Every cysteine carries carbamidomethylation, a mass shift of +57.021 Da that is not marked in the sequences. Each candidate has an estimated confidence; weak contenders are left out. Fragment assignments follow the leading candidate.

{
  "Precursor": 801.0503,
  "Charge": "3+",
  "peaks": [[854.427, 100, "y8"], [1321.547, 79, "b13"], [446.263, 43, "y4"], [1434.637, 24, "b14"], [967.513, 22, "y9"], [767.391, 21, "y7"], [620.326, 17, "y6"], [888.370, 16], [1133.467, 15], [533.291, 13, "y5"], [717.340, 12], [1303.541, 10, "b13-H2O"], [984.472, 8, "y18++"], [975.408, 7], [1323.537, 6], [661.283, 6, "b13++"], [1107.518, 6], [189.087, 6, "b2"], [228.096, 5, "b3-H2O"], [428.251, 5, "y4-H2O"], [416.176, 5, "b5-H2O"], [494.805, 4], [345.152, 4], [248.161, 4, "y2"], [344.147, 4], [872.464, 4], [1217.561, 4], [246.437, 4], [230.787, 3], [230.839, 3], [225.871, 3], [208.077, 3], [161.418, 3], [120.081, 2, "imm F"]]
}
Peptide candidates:
- STGTSPTRDESSDLISFSSPTTK | 0.90
Modified residues: none | Monoisotopic mass: 2400.1292 Da | Precursor mass error: -0.1 ppm | Intensity explained: 78% | Protein: Phosphatidylinositol 4-phosphate 3-kinase C2 domain-containing subunit alpha isoform X1 (LOC113507614, A0A7E5X1F8) | Taxon: Trichoplusia ni | Neutral mass: 2400.129 Da | Stretches of unproven order: S1-T2, G3-S5, P6-D13, P20-T21, T22-K23

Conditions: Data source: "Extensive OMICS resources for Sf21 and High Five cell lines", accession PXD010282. Organisms in this study: Spodoptera frugiperda and Trichoplusia ni. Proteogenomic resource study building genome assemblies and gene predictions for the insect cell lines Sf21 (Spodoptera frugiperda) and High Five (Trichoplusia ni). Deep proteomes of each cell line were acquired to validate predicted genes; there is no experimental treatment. Recorded for this sample: strain: High Five; material: cells; extract: tryptic peptides, high pH reversed-phase prefractionated; method: MaxQuant Andromeda peak list, HCD FTMS. Digestion protease: trypsin. Processing: isotope clusters collapsed and converted to charge 1; other peaks left as measured.